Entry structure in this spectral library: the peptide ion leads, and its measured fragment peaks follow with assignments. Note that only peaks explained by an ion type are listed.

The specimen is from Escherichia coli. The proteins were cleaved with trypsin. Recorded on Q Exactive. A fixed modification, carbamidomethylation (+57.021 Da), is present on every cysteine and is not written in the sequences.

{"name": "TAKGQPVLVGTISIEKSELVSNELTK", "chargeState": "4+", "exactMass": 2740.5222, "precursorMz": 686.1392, "m_z": [129.1024, 147.1129, 169.1334, 173.0921, 185.1646, 186.0870, 197.1282, 201.1234, 213.1596, 240.1341, 248.1604, 258.1448, 283.6498, 292.1637, 341.1812, 341.6975, 359.1916, 361.2446, 398.2399, 486.2673, 583.3143, 624.3455, 674.3371, 682.3884, 688.8675, 691.3627, 779.9229, 788.9265, 795.4717, 845.4694, 845.9672, 894.5427, 895.9917, 903.5170, 915.4974, 924.5021, 965.0315, 965.5358, 974.0361, 1021.5748, 1030.5820, 1031.0807, 1032.5562, 1052.6127, 1119.5923, 1247.6798, 1248.6901, 1376.7281], "intensity": [35, 11, 27, 8, 15, 11, 14, 12, 13, 15, 19, 10, 13, 41, 13, 34, 9, 8, 18, 91, 9, 10, 8, 52, 9, 67, 9, 71, 70, 15, 17, 14, 19, 14, 30, 100, 13, 19, 40, 20, 26, 36, 15, 8, 31, 12, 13, 16], "annotation": ["y1-18", "y1", "PV-28 internal", "b2", "VL-28 internal", "GQ internal", "PV internal", "IS internal", "VL internal", "EK-18 internal", "y2", "EK internal", "b6-17^2", "b6^2", "b4-17", "b7^2", "GTIS internal", "y3", "b8^2", "b5", "b6", "y11^2", "y6-17", "b7", "y12^2", "y6", "y14-18^2", "y14^2", "b8", "y15^2", "y15^2+i", "b9", "y16^2", "y8", "y17-18^2", "y17^2", "y18-18^2", "y18-18^2+i", "y18^2", "y19-18^2", "y19^2", "y19^2+i", "y9", "b11", "y10", "y11", "y11+i", "y12"]}
Confidence in the match: very strong

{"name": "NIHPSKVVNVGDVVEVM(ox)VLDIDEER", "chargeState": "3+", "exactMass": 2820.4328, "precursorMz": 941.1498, "m_z": [175.1187, 229.1175, 272.1235, 304.1616, 347.1823, 365.1929, 433.2038, 548.2327, 630.8378, 661.3149, 680.3731, 680.8741, 776.3405, 794.4294, 889.4243, 988.4920, 1071.5310, 1135.5334, 1170.5956, 1171.6027, 1234.5968, 1299.6415], "intensity": [34, 21, 23, 58, 46, 85, 34, 33, 100, 37, 44, 48, 82, 27, 81, 37, 59, 38, 41, 45, 29, 42], "annotation": ["y1", "VE internal", "VGD internal", "y2", "b3-18", "b3", "y3", "y4", "b12^2", "y5", "b13^2", "b13^2+i", "y6", "b15^2", "y7", "y8", "y9-64", "y9", "y10-64", "y21-18^2", "y10", "y11-64"]}
Confidence in the match: very strong